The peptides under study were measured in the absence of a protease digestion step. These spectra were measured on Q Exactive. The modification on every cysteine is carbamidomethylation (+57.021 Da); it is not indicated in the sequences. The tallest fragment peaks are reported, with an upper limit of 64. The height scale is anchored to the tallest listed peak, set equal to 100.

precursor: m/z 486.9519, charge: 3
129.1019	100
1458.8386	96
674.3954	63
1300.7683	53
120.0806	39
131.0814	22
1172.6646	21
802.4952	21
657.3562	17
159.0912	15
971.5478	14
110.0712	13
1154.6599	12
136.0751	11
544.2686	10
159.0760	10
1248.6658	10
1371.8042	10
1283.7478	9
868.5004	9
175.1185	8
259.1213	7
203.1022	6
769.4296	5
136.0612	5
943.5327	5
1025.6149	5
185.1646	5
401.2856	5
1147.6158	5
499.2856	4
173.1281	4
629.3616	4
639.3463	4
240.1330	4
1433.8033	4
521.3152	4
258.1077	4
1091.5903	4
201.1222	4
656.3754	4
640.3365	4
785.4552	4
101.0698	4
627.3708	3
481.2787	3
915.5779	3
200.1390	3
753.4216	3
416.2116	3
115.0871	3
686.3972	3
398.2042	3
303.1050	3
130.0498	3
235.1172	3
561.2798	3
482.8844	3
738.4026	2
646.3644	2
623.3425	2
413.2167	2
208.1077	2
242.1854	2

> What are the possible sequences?
SAKEQIKWSLLR
Estimated confidence: 99%

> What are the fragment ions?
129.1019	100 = unassigned
1458.8386	96 = prec
674.3954	63 = y5
1300.7683	53 = y10
120.0806	39 = unassigned
131.0814	22 = a2
1172.6646	21 = y9
802.4952	21 = y6
657.3562	17 = b6
159.0912	15 = immonium W
971.5478	14 = unassigned
110.0712	13 = unassigned
1154.6599	12 = y9-H2O
136.0751	11 = unassigned
544.2686	10 = b5
159.0760	10 = b2
1248.6658	10 = unassigned
1371.8042	10 = y11
1283.7478	9 = y10-NH3
868.5004	9 = unassigned
175.1185	8 = y1
259.1213	7 = unassigned
203.1022	6 = unassigned
769.4296	5 = unassigned
136.0612	5 = unassigned
943.5327	5 = unassigned
1025.6149	5 = y8-H2O
185.1646	5 = unassigned
401.2856	5 = y3
1147.6158	5 = unassigned
499.2856	4 = int(KEQI)
173.1281	4 = int(SL-CO)
629.3616	4 = a6
639.3463	4 = b6-H2O
240.1330	4 = unassigned
1433.8033	4 = unassigned
521.3152	4 = unassigned
258.1077	4 = int(EQ)
1091.5903	4 = unassigned
201.1222	4 = int(SL)
656.3754	4 = y5-H2O
640.3365	4 = b6-NH3
785.4552	4 = b7
101.0698	4 = immonium Q
627.3708	3 = unassigned
481.2787	3 = prec-NH3(3+)
915.5779	3 = y7
200.1390	3 = int(AK)
753.4216	3 = unassigned
416.2116	3 = b4
115.0871	3 = unassigned
686.3972	3 = y11(2+)
398.2042	3 = b4-H2O
303.1050	3 = unassigned
130.0498	3 = unassigned
235.1172	3 = unassigned
561.2798	3 = unassigned
482.8844	3 = unassigned
738.4026	2 = unassigned
646.3644	2 = unassigned
623.3425	2 = unassigned
413.2167	2 = unassigned
208.1077	2 = unassigned
242.1854	2 = int(IK)

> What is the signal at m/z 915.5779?
The ion y7 gives the peak at m/z 915.5779; it corresponds to the last 7 residues (IKWSLLR), charge 1+.

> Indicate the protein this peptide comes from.
Coatomer subunit zeta-1 (Copz1, P61924), residues 166 to 177.

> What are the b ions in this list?
b2, b4, b5, b6 and b7.